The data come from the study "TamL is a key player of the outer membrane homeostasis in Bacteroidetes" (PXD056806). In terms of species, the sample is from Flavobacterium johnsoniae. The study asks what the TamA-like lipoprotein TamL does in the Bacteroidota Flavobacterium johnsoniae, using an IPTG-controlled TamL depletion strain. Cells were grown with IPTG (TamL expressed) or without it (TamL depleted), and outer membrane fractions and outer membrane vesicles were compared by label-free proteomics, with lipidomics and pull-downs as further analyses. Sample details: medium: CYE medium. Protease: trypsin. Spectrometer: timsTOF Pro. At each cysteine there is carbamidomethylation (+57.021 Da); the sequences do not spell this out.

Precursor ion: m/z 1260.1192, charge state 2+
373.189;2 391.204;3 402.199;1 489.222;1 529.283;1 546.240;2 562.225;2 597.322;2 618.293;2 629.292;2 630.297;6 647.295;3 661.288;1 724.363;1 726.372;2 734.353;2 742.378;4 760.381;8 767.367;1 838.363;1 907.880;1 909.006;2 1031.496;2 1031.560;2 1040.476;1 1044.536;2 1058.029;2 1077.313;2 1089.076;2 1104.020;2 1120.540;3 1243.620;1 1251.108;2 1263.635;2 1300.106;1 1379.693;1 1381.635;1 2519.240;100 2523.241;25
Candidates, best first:
* SSGSGLGTIPVSDTNDKGLDNIQML (prob. 60%)
Neutral mass: 2518.224 Da
Peak labels:
391.204,y3
1031.560,y9
489.222,b6
647.295,b8
760.381,b9
373.189,y3-H2O
1243.620,y11-NH3
629.292,b8-H2O
742.378,b9-H2O
1120.540,b23-NH3++
1251.108,prec-H2O++